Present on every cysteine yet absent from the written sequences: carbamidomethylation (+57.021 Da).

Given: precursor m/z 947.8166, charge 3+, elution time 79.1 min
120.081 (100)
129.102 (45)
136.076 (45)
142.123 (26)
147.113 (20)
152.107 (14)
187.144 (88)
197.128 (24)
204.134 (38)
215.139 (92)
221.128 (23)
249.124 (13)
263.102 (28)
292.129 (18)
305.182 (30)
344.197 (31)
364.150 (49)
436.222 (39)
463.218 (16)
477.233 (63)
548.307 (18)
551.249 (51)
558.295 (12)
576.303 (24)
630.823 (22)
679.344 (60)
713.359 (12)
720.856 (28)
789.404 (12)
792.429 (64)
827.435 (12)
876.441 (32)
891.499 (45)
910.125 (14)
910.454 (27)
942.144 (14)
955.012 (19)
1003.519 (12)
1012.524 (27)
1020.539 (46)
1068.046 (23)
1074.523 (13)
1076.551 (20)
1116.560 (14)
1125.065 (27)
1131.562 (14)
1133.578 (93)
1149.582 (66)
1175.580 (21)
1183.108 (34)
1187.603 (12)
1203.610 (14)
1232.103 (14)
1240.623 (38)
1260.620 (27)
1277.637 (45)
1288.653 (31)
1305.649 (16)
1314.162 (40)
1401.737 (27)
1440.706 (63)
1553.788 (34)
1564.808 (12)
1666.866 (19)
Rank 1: LTFDVNQDNKLLYQEEVLKDMTGK
Conf.: 99%
Error: +0.5 ppm
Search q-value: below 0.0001
Protein: Alpha-2-macroglobulin (LOC127362165, A0A8P4G730)
Fragment assignments: y(1) (147.11), y(2) (204.13), y(3) (305.18), y(4) (436.22), y(5) (551.25), y(6) (679.34), y(7) (792.43), y(8) (891.50), y(9) (1020.54), y(10) (1149.58), y(11) (1277.64), y(12) (1440.71), y(12) 2+ (720.86), y(13) (1553.79), y(14) (1666.87), y(16) 2+ (955.01), y(17) 2+ (1012.52), y(18) 2+ (1076.55), y(19) 2+ (1133.58), y(20) 2+ (1183.11), y(21) 2+ (1240.62), y(22) 2+ (1314.16), y(22) 3+ (876.44), y(23) 3+ (910.13), b(2) (215.14), b(4) (477.23), b(5) (576.30), b(10) (1175.58), b(11) (1288.65), b(12) (1401.74), b(13) (1564.81), b(20) 2+ (1203.61), y(1)-H2O (129.10), y(9)-NH3 (1003.52), y(10)-H2O (1131.56), y(11)-NH3 (1260.62), y(18)-NH3 2+ (1068.05), y(19)-NH3 2+ (1125.07), y(21)-NH3 2+ (1232.10), y(22)-NH3 2+ (1305.65), b(2)-H2O (197.13), b(3)-H2O (344.20), b(5)-H2O (558.30), a(2) (187.14), a(5) (548.31), precursor-NH3 3+ (942.14), int TF-CO (221.13), int TF (249.12), int FD (263.10), int YQ (292.13), int TFD (364.15), int TFDV (463.22), immonium F (120.08), immonium Y (136.08), y(23) 3+ isotope (910.45)

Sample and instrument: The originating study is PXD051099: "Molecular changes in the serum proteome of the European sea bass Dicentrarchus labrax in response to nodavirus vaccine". Organism(s): Dicentrarchus labrax. Experimental condition: material: blood serum. The proteins had been digested by trypsin. Instrument: Orbitrap Exploris 480.